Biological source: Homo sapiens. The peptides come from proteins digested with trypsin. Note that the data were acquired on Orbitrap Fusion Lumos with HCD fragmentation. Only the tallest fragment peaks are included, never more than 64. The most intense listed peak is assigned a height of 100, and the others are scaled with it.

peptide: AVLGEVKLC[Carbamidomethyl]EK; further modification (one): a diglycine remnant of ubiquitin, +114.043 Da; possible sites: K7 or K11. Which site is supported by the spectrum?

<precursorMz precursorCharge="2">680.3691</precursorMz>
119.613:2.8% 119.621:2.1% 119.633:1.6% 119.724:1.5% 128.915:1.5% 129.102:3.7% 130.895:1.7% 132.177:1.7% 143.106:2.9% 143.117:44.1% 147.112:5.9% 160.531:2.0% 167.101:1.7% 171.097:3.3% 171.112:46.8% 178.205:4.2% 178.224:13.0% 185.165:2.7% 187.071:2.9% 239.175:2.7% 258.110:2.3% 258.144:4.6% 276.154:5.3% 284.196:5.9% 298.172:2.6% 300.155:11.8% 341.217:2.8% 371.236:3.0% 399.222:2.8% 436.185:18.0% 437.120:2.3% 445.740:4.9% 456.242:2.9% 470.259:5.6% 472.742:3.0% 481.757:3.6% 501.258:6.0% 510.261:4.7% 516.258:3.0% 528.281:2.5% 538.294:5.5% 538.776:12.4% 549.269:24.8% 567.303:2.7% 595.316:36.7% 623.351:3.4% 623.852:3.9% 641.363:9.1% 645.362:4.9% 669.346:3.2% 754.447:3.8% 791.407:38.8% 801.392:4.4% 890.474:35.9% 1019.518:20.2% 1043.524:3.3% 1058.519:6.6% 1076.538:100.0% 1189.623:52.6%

The site turns out to be K7: AVLGEVK[GG]LC[Carbamidomethyl]EK. ion(s): y1 at 147.112, y3 at 436.185 and y4 at 549.269 | fits: K7 | does not fit: K11.

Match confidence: 99%
Marked peaks: 129.102 = y1-H2O; 143.117 = a2; 147.112 = y1; 171.112 = b2; 187.071 = internal GE; 258.144 = y2-H2O; 276.154 = y2; 284.196 = b3; 300.155 = internal LGE; 341.217 = b4; 399.222 = internal VLGE; 436.185 = y3; 445.740 = y6²⁺; 470.259 = b5; 501.258 = y7-H2O²⁺; 510.261 = y7²⁺; 516.258 = internal K[GG]LC[Carbamidomethyl]; 538.776 = y8²⁺; 549.269 = y4; 595.316 = y9²⁺; 791.407 = y5; 890.474 = y6; 1019.518 = y7; 1058.519 = y8-H2O; 1076.538 = y8; 1189.623 = y9